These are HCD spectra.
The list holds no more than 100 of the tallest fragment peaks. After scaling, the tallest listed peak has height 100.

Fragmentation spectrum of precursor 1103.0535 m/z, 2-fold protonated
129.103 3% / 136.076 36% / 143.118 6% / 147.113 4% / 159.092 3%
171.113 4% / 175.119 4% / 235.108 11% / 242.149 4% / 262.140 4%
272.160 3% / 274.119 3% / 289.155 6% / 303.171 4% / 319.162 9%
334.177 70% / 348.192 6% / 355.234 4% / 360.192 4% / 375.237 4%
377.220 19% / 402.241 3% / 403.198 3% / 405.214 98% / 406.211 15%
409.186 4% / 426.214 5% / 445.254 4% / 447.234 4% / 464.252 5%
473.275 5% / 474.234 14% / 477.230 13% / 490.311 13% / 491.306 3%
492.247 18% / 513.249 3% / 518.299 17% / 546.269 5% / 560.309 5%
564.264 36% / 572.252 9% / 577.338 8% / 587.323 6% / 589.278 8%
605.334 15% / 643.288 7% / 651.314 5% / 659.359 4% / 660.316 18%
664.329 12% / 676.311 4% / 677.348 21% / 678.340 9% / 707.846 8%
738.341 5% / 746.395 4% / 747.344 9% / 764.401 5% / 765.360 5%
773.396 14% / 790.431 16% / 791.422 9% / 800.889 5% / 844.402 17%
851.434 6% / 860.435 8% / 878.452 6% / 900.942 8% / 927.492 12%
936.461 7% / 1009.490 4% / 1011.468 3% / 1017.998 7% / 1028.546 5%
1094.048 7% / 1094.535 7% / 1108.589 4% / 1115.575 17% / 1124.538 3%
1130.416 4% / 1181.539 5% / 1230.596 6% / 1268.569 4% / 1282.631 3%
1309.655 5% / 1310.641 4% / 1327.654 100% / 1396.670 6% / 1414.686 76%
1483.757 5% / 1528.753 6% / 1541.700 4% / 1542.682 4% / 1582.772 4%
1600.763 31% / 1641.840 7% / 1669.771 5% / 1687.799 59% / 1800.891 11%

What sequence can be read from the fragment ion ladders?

A neutral mass of 2204.092 Da follows from the precursor at m/z 1103.0535 with charge 2+.

y series | from C-terminus | start H2O + H+ (19.018):
y1 147.113: +128.095 = K
y2 262.140: +115.027 = D
y3 319.162: +57.022 = G
y5 477.230: +158.068 = perhaps A + S, or G + T (order unknown)
y6 564.264: +87.034 = S
y7 677.348: +113.084 = L/I
y8 790.431: +113.083 = L/I
y9 927.492: +137.061 = H
y10 1028.546: +101.054 = T
y11 1115.575: +87.029 = S
y12 1230.596: +115.021 = D
y13 1327.654: +97.058 = P
y14 1414.686: +87.032 = S
y15 1600.763: +186.077 = W
y16 1687.799: +87.036 = S
y17 1800.891: +113.092 = L/I
Mass difference, last y ion to MH+: 404.21 = a stretch that the mass alone does not identify

With a proton (1.007) as the starting point, the b ladder from the N-terminus reads:
b2 171.113: +170.106 = perhaps A + V, or G + L/I (order unknown)
b3 334.177: +163.064 = Y
b4 405.214: +71.037 = A
b5 518.299: +113.085 = L/I
b6 605.334: +87.035 = S
b7 791.422: +186.088 = W
b8 878.452: +87.030 = S
b(n) 1528.753: +650.301 = a stretch that the mass alone does not identify
b(n) 1641.840: +113.087 = L/I

Together the steps give <gap 170.106>YALSWSPDSTHLLS<gap 158.068>GDK, with each open stretch written as its mass. Each L may be isoleucine.

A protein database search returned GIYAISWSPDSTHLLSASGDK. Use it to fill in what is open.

170.106: GI, 170.106 by calculation
158.068: AS, 158.069 by calculation
Calculated mass 2204.075 Da; observed 2204.092 Da.

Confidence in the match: 99%
Interpreted peaks:
- 129.103: y1-H2O
- 136.076: imm Y
- 143.118: a2
- 147.113: y1
- 159.092: imm W
- 171.113: b2
- 235.108: int(YA)
- 262.140: y2
- 272.160: int(AIS)
- 274.119: int(SW)
- 319.162: y3
- 334.177: b3
- 348.192: int(IYA)
- 377.220: a4
- 405.214: b4
- 474.234: int(ISWS)
- 477.230: y5
- 518.299: b5
- 564.264: y6
- 577.338: a6
- 587.323: b6-H2O
- 605.334: b6
- 651.314: int(PDSTHL)
- 660.316: y7-NH3
- 664.329: y13²⁺
- 677.348: y7
- 707.846: y14²⁺
- 773.396: b7-H2O
- 790.431: y8
- 791.422: b7
- 800.889: y15²⁺
- 844.402: y16²⁺
- 860.435: b8-H2O
- 878.452: b8
- 900.942: y17²⁺
- 927.492: y9
- 936.461: y18²⁺
- 1009.490: y19-NH3²⁺
- 1017.998: y19²⁺
- 1028.546: y10
- 1094.048: parent-H2O²⁺
- 1094.535: parent-NH3²⁺
- 1115.575: y11
- 1230.596: y12
- 1309.655: y13-H2O
- 1310.641: y13-NH3
- 1327.654: y13
- 1396.670: y14-H2O
- 1414.686: y14
- 1528.753: b14
- 1582.772: y15-H2O
- 1600.763: y15
- 1641.840: b15
- 1669.771: y16-H2O
- 1687.799: y16
- 1800.891: y17